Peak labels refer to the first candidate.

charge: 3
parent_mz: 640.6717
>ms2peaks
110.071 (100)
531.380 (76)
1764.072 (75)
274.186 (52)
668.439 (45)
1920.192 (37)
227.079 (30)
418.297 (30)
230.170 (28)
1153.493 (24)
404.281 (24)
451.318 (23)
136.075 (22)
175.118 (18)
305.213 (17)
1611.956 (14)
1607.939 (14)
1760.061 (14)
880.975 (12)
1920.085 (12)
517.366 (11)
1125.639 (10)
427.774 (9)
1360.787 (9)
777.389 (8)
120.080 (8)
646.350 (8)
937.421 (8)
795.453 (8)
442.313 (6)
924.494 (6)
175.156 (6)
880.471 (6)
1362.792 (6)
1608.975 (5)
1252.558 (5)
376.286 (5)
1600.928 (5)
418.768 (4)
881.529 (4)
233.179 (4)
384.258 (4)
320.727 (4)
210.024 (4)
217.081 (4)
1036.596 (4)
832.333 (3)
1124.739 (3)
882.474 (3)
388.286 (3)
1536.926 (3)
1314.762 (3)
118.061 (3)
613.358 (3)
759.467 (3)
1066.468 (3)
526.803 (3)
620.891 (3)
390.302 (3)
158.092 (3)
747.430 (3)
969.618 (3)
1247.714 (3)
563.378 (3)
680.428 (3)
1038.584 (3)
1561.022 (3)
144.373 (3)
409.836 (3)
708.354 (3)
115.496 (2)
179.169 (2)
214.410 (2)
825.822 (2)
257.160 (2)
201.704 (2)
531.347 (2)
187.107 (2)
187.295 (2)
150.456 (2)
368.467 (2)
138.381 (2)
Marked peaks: 175.118 = y1, 274.186 = y2, 646.350 = y6, 777.389 = y7, 937.421 = y8, 1066.468 = y9, 1153.493 = y10, 1252.558 = y11, 418.297 = b1, 531.380 = b2, 668.439 = b3, 384.258 = b4++, 427.774 = b5++, 158.092 = y1-NH3, 257.160 = y2-NH3, 418.768 = b5-H2O++, 390.302 = a1, 187.107 = int. VS, 217.081 = int. SE, 110.071 = immonium H, 305.213 = intact tag
Sequence: [TMTpro]-LLHVSEC[Carbamidomethyl]MGTVDVR (99%)
Modified residues: a TMTpro tag on the N-terminus and carbamidomethylation on C7; Formula: C75[13C]7H139N21[15N]2O25S2; Calculated monoisotopic mass: 1918.9929 Da; Mass error: +0.2 ppm; Matched intensity: 46%; Bonds covered: 10 of 13; Protein match: Sodium/calcium exchanger 2 (Slc8a2, P48768); Location: 531-544

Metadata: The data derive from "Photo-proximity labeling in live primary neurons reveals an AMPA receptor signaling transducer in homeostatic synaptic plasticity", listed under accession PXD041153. Source organism: Rattus norvegicus. Sample conditions: material: primary neurons. The protease used was trypsin. The instrument was Orbitrap Exploris 480. Multiply charged fragments may be listed at their singly charged m/z, since the data were charge-deconvoluted.